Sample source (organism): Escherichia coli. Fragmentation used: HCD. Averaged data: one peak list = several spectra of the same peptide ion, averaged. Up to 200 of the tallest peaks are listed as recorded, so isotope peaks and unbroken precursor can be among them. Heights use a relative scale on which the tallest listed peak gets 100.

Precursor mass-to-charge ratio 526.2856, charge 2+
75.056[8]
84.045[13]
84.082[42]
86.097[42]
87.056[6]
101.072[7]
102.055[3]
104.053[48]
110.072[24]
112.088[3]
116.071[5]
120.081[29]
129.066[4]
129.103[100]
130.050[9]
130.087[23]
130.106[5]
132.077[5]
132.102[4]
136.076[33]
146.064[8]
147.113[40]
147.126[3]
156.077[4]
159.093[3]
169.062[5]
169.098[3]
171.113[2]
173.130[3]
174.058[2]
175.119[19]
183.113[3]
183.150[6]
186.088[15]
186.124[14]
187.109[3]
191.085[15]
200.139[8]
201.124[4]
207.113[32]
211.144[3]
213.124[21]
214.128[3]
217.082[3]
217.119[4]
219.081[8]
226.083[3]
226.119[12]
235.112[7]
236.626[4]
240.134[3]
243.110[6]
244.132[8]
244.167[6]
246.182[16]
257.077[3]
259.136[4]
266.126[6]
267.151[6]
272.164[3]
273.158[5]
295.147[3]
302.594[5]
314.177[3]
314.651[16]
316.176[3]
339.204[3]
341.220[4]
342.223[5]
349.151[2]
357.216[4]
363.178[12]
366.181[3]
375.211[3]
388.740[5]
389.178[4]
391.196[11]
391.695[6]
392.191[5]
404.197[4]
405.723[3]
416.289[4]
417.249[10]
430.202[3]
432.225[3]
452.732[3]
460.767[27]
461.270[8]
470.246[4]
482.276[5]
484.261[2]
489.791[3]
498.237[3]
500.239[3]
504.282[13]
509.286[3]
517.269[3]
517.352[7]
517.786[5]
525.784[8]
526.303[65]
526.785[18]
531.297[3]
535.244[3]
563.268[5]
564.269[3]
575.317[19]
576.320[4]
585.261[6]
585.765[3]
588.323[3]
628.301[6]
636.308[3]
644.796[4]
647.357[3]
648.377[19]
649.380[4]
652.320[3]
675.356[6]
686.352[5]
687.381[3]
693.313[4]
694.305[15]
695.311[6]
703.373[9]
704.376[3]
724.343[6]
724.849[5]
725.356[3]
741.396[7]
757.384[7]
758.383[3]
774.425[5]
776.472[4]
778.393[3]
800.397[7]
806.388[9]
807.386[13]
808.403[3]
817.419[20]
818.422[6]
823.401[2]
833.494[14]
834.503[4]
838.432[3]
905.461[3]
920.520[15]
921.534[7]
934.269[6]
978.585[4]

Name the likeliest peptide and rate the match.
MSGKMTGIVK
Posterior probability: 99%
Close rivals: none close

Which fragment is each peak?
y1 147.113
y2 246.182
y4 416.289
y6 648.377
y7 776.472
y7(2+) 388.740
y8 833.494
y8(2+) 417.249
y9 920.520
y9(2+) 460.767
b2 219.081
b4 404.197
b5 535.244
b7 693.313
b8 806.388
b9 905.461
y1-H2O 129.103
y1-NH3 130.087
y6-NH3(2+) 316.176
a2 191.085
a8 778.393
internal-TGI 272.164
internal-SGK 273.158
imm(K-NH3) 84.082
imm(L/I) 86.097
imm(M) 104.053
y1-H2O iso1 130.106
y9(2+) iso1 461.270
y6 iso1 649.380
y8 iso1 834.503
y9 iso1 921.534